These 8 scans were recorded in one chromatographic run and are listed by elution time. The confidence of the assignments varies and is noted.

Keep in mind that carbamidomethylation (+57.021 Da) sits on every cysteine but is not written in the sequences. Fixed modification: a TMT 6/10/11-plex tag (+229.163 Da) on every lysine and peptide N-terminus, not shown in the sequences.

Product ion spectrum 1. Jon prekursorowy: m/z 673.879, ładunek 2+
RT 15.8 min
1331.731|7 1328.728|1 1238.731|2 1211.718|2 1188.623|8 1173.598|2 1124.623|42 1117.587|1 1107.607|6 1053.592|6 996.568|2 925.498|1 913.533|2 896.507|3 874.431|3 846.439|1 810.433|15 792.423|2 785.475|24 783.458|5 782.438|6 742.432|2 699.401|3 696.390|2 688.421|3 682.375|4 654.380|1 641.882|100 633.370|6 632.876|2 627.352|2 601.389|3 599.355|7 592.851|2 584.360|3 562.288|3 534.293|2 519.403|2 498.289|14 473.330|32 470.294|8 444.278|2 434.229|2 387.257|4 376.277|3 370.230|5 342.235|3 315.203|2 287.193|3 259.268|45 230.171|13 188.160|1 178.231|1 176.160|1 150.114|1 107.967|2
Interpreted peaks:
376.277	y1
473.330	y2
601.389	y3
688.421	y4
785.475	y5
913.533	y6
287.193	b1
434.229	b2
562.288	b3
874.431	b6
584.360	y3-NH3
896.507	y6-NH3
996.568	y7-CH4SO
370.230	b2-CH4SO
498.289	b3-CH4SO
682.375	b5-CH4SO
810.433	b6-CH4SO
534.293	a3
846.439	a6
641.882	parent-CH4SO^2
230.171	cleaved tag
Peptide: GM[Oxidation]QPSQPK, 0.99

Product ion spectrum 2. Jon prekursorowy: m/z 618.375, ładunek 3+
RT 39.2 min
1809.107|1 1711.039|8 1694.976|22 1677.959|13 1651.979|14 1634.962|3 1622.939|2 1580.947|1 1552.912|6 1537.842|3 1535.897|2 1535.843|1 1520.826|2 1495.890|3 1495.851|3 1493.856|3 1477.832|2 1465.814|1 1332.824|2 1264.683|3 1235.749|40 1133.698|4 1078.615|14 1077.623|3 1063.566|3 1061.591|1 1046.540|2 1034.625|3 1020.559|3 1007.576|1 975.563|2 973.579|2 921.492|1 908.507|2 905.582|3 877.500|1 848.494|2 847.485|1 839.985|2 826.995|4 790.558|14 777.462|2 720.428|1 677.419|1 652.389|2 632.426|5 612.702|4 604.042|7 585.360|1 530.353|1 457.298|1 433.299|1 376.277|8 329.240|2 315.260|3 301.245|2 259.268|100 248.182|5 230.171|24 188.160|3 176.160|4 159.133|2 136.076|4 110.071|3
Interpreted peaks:
376.277	y1
1535.897	y10
1264.683	b8
230.171	cleaved tag
Peptide: SSETSAKDVLK as its M+1 isotope, 0.30; SFQTQLEKGK, 0.10
Different peptides fit this precursor.

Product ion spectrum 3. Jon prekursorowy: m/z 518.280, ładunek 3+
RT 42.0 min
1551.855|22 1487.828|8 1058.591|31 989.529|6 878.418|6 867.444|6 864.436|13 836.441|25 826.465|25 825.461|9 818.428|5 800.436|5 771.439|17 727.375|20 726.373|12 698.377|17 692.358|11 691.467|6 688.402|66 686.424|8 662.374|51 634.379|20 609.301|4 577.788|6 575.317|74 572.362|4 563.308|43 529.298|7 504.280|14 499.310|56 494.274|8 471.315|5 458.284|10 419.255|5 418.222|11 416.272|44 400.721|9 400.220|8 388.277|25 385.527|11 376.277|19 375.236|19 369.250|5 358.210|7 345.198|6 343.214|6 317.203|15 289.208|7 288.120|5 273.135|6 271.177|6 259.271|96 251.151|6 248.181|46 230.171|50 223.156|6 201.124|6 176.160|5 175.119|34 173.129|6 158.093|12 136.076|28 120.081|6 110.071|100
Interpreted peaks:
175.119	y1
375.236	y3
504.280	y4
575.317	y5
688.402	y6
825.461	y7
317.203	b1
416.272	b2
563.308	b3
726.373	b4
158.093	y1-NH3
271.177	y2-NH3
358.210	y3-NH3
609.301	y10-NH3^2
499.310	b3-CH4SO
662.374	b4-CH4SO
289.208	a1
388.277	a2
698.377	a4
173.129	internal SL-CO
201.124	internal SL
223.156	internal HL-CO
251.151	internal HL
288.120	internal AES
110.071	imm. H
136.076	imm. Y
230.171	cleaved tag
727.375	b4 M+1
826.465	y7 M+1
Peptide: SVM[Oxidation]YHLAESLR as its M+2 isotope, 0.99

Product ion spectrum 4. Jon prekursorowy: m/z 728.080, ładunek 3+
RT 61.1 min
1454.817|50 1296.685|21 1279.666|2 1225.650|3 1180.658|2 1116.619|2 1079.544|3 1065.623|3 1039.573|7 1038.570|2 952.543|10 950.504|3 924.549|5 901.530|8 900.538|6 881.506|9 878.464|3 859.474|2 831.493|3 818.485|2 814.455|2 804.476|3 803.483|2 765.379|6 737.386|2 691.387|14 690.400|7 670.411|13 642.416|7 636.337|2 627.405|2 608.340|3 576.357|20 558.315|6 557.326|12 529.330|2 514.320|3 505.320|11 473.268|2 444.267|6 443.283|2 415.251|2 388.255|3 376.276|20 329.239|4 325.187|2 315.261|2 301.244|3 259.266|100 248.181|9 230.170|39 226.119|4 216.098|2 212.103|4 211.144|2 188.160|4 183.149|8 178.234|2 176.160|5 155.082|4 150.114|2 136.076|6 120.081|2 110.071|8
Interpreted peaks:
376.276	y1
505.320	y2
576.357	y3
690.400	y4
803.483	y5
900.538	y6
1116.619	y8
1454.817	y12
329.239	b1
443.283	b2
557.326	b3
670.411	b4
881.506	b7
952.543	b8
1065.623	b9
1180.658	b10
301.244	a1
529.330	a3
642.416	a4
924.549	a8
212.103	internal GPG
226.119	internal PGA
325.187	internal PIN
230.170	cleaved tag
Peptide: VNNIGPGAIN[Deamidated]TPINAEK as its M+1 isotope, 0.90

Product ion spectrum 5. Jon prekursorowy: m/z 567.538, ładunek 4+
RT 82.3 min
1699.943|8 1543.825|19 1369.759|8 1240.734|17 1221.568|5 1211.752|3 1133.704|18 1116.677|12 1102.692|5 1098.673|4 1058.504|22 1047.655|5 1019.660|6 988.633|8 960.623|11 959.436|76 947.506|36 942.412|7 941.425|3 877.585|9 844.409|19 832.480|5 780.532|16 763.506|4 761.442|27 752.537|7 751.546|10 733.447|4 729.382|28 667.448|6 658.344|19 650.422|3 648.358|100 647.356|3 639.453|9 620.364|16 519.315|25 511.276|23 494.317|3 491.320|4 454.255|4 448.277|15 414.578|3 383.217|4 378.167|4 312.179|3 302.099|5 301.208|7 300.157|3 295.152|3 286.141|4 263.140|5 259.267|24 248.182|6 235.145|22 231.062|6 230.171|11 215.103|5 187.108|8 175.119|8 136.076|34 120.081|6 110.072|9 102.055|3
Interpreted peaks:
175.119	y1
312.179	y2
383.217	y3
454.255	y4
511.276	y5
658.344	y6
729.382	y7
844.409	y8
959.436	y9
1058.504	y10
1221.568	y11
301.208	b1
448.277	b2
519.315	b3
648.358	b4
761.442	b5
832.480	b6
947.506	b7
295.152	y2-NH3
941.425	y9-H2O
942.412	y9-NH3
491.320	a3
620.364	a4
733.447	a5
187.108	internal DV-CO
215.103	internal DV
231.062	internal N[Deamidated]D
235.145	internal VY-CO
263.140	internal VY
286.141	internal ADV
300.157	internal LAD
302.099	internal N[Deamidated]DA
378.167	internal DVY
102.055	imm. E
110.072	imm. H
120.081	imm. F
136.076	imm. Y
230.171	cleaved tag
Peptide: AFAELADVYVN[Deamidated]DAFGAAHR, 0.99

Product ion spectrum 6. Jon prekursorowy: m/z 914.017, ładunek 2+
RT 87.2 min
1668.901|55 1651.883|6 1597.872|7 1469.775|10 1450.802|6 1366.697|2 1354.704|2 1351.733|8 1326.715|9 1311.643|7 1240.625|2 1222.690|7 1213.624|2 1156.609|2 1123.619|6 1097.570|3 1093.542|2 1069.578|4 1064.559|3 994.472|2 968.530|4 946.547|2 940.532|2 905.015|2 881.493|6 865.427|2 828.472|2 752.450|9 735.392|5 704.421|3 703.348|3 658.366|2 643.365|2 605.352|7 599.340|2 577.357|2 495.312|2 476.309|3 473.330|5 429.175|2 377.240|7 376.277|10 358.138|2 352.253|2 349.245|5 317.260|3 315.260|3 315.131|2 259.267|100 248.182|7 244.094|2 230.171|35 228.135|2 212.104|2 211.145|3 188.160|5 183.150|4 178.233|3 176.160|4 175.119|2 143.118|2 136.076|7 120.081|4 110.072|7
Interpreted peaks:
376.277	y1
473.330	y2
881.493	y6
1123.619	y8
1222.690	y9
1351.733	y10
1450.802	y11
377.240	b1
476.309	b2
605.352	b3
704.421	b4
946.547	b6
1097.570	b7
1354.704	b10
349.245	a1
577.357	a3
1069.578	a7
1326.715	a10
905.015	parent-H2O^2
120.081	imm. F
230.171	cleaved tag
Peptide: FVEVLEESGLPK with a sodium ion in place of a proton (+21.982 Da); the site is not settled, 0.90

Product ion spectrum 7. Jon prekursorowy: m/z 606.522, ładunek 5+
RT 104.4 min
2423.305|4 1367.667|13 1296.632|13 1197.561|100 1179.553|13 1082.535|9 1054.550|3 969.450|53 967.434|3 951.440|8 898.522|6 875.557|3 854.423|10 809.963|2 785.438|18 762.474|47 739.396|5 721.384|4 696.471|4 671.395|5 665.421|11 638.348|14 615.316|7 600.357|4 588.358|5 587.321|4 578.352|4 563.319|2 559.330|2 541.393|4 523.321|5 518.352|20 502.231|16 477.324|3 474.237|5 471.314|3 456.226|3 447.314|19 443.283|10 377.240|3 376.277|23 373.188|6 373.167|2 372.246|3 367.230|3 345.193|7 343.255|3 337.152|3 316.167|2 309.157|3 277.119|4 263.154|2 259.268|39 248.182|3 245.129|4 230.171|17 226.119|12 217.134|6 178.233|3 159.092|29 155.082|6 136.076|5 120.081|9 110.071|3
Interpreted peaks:
376.277	y1
447.314	y2
518.352	y3
665.421	y4
762.474	y5
875.557	y6
367.230	b1
523.321	b3
638.348	b4
739.396	b5
854.423	b6
969.450	b7
1082.535	b8
1197.561	b9
1296.632	b10
1367.667	b11
721.384	b5-H2O
951.440	b7-H2O
1179.553	b9-H2O
155.082	internal PG
217.134	internal PF-CO
226.119	internal PGA
245.129	internal PF
277.119	internal FE
316.167	internal PFA
373.188	internal PGAF
502.231	internal PGAFE
615.316	internal PGAFEI
110.071	imm. H
120.081	imm. F
159.092	imm. W
230.171	cleaved tag
Peptide: HGVDTN[Deamidated]DIDVAWVPGAFEIPFAAK, 0.99

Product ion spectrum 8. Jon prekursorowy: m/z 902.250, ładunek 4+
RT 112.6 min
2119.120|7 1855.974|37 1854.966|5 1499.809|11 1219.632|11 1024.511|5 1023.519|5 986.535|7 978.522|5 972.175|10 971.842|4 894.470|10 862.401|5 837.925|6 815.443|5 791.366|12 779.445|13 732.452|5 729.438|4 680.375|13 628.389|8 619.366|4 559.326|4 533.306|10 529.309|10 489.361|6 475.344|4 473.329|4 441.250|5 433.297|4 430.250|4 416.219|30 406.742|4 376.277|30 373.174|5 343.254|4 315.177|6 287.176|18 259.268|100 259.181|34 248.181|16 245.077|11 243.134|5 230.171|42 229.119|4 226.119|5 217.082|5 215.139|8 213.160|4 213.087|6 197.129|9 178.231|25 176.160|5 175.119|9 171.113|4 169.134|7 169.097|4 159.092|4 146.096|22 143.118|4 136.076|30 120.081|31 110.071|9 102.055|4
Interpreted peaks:
376.277	y1
475.344	y2
559.326	y7^2
815.443	y11^2
1855.974	y13
430.250	b2
628.389	b4
729.438	b5
986.535	b8-H2O
102.055	imm. E
110.071	imm. H
120.081	imm. F
136.076	imm. Y
230.171	cleaved tag
Peptide: EAVVTTSSLTGIVYVPEHFIDEIRN[Deamidated]EVK as its M+1 isotope, 0.85; EAVVTTSSLTGIVYVPEHFIDEIRNEVK as its M+2 isotope, 0.05
Deamidation and a 13C precursor both add about 1 Da.

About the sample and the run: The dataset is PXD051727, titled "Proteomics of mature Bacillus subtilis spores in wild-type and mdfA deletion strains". The sample comes from Bacillus subtilis PY79. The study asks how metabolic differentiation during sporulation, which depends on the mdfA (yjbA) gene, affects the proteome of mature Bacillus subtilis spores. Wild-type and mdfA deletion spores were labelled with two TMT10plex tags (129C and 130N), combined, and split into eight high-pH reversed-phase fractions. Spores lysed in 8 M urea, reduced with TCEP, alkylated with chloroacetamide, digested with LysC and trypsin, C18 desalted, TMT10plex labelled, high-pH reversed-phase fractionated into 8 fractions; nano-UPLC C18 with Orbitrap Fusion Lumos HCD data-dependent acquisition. Recorded for this sample: strain: PY79; material: mature spores; extract: high pH reversed-phase peptide fraction; fraction: 4. The peptides come from proteins digested with trypsin.